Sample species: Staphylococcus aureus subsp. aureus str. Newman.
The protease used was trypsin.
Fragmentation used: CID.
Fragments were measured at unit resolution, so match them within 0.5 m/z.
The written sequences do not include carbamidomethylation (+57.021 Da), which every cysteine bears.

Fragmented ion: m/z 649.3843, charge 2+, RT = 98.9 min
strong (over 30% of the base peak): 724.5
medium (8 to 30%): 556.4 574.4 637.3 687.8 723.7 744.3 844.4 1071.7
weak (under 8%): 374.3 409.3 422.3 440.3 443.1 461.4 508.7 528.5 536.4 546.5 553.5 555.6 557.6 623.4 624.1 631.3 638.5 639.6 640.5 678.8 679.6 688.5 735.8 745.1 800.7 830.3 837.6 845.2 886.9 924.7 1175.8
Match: LIFSIPGSTGAVK(+8.01) [fairly confident, 85%]
Molecular formula: C54[13C]6H100N12[15N]2O17
Calculated monoisotopic mass: 1296.7533 Da
Precursor mass error: +0.6 ppm
Bond coverage: 4 of 12
Protein: Molybdenum cofactor biosynthesis protein B (moaB, P65406)
Species: Staphylococcus aureus
Assigned peaks: 374.3 b(3); 461.4 b(4); 536.4 y(11)++; 546.5 a(5); 553.5 y(6)-NH3; 556.4 b(5)-H2O; 557.6 b(5)-H2O isotope; 574.4 b(5); 724.5 y(8); 837.6 y(9); 924.7 y(10); 1071.7 y(11)